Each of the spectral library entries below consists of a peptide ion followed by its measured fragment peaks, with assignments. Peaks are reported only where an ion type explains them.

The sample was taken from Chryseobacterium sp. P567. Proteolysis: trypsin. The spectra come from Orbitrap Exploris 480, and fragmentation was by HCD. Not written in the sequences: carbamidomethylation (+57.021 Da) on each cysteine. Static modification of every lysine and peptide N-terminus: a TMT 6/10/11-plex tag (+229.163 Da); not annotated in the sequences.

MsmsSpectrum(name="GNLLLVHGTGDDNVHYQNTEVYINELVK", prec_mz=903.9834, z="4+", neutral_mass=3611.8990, mz_values=[110.07, 136.08, 230.17, 244.09, 357.18, 376.28, 475.34, 488.81, 514.32, 517.32, 567.84, 588.43, 591.31, 627.40, 688.35, 711.38, 717.47, 726.37, 740.49, 760.05, 768.40, 803.06, 817.94, 831.51, 836.09, 839.55, 886.47, 944.60, 968.00, 1107.66, 1204.09, 1253.63], intensity_values=[100, 28, 15, 9, 9, 66, 62, 17, 17, 11, 8, 41, 9, 35, 12, 10, 23, 12, 55, 10, 27, 43, 35, 60, 22, 56, 23, 23, 10, 24, 13, 9], assignment=["immonium H", "immonium Y", "cleaved tag", "int(NE)", "int(INE)", "y1+", "y2+", "b7++", "b3+", "b8++", "b9++", "y3+", "b15+++", "b4+", "b17+++", "b12++", "y4+", "b18+++", "b5+", "b19+++", "b13++", "b20+++", "b14++", "y5+", "b21+++", "b6+", "b15++", "y6+", "b16++", "y7+", "b20++", "b21++"])
Assignment confidence: near certain, 99%